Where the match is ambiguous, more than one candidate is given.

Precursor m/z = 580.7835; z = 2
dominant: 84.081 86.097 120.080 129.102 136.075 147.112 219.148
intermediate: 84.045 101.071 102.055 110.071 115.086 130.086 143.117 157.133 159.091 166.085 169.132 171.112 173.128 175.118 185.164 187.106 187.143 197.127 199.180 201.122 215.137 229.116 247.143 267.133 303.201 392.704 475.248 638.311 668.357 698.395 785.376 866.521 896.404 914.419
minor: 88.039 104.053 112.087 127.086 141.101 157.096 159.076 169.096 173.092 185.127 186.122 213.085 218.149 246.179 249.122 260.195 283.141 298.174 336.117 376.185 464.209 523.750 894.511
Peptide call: FVEFYGN[+0.9840]GVK
Estimated confidence: 0.98
Molecular formula: C56H77N11O16; Precursor mass error: -2.2 ppm; Backbone bonds with an ion: 7 of 9; Observed mass: 1159.552 Da
Peak identities: y1 = 147.112, y2 = 246.179, y3 = 303.201, y5 = 475.248, y6 = 638.311, y7 = 785.376, y8 = 914.419, b2 = 247.143, b3 = 376.185, y1-H2O = 129.102, y1-NH3 = 130.086, y8-H2O = 896.404, a2 = 219.148, int GV = 157.096, int VE-CO = 201.122, int VE = 229.116, int YGN[+0.9840] = 336.117, immonium E-H2O = 84.045, immonium K-NH3 = 84.081, immonium E = 102.055, immonium F = 120.080, immonium Y = 136.075

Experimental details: Experimental condition: organism: Homo sapiens; material: dental calculus (archaeological). The protease used was trypsin. Spectra from Q Exactive Plus, fragmentation method HCD.